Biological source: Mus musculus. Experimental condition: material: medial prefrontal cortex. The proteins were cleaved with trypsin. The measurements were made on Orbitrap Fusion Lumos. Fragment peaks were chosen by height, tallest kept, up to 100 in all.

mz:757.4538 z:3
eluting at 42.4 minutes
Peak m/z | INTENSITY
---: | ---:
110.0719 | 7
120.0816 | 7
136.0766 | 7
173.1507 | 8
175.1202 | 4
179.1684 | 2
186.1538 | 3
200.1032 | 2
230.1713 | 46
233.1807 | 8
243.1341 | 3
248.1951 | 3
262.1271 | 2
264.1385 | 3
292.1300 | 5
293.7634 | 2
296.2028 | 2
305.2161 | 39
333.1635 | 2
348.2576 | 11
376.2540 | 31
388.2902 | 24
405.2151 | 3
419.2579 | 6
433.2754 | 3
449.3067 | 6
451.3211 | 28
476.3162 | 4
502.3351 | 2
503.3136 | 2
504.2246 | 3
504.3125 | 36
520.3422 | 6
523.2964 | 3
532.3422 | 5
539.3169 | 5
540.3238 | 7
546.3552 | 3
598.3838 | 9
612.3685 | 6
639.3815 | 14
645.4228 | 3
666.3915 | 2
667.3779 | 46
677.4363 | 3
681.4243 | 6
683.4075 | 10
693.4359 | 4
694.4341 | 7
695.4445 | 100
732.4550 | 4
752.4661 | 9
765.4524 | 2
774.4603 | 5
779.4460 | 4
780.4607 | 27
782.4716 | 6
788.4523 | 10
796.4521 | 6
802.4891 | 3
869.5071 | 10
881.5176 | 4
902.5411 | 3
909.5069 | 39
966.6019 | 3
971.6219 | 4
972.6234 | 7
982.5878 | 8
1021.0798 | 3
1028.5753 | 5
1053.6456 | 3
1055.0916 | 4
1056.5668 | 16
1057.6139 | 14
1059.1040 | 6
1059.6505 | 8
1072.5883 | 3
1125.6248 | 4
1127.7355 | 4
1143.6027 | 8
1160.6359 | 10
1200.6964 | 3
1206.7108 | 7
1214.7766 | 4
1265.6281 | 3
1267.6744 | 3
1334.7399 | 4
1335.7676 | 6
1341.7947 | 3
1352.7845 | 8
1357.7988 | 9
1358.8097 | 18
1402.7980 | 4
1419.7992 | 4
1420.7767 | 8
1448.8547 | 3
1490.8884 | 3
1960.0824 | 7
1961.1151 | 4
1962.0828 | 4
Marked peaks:
451.3211  y1
598.3838  y2
695.4445  y3
1127.7355  y4
1214.7766  y5
681.4243  y6^2+
1490.8884  y7
802.4891  y8^2+
376.2540  b1
504.3125  b2
667.3779  b3
780.4607  b4
909.5069  b5
1056.5668  b6
1143.6027  b7
788.4523  b8^2+
677.4363  y3-18
779.4460  b8-18^2+
348.2576  a1
476.3162  a2
639.3815  a3
752.4661  a4
1028.5753  a6
243.1341  IE internal
292.1300  QY internal
405.2151  QYI internal
502.3351  SK[TMTpro]-18 internal
520.3422  SK[TMTpro] internal
796.4521  EFSK[TMTpro] internal
120.0816  immonium F
136.0766  immonium Y
305.2161  intact tag
Call: [TMTpro]-AQYIEFSK[TMTpro]PFK[TMTpro]
How sure: 99%
Modifications: a TMTpro tag on the N-terminus, a TMTpro tag on K8 and a TMTpro tag on K11
Molecular formula: C90[13C]21H171N17[15N]6O26
Monoisotopic mass: 2269.3292 Da
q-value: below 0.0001
Protein match: Glutamate receptor ionotropic, NMDA 1 (Grin1, P35438)
Protein positions: 524-534
Organism: Mus musculus
Measured neutral mass: 2269.340 Da
Order not fixed by the main ion series: none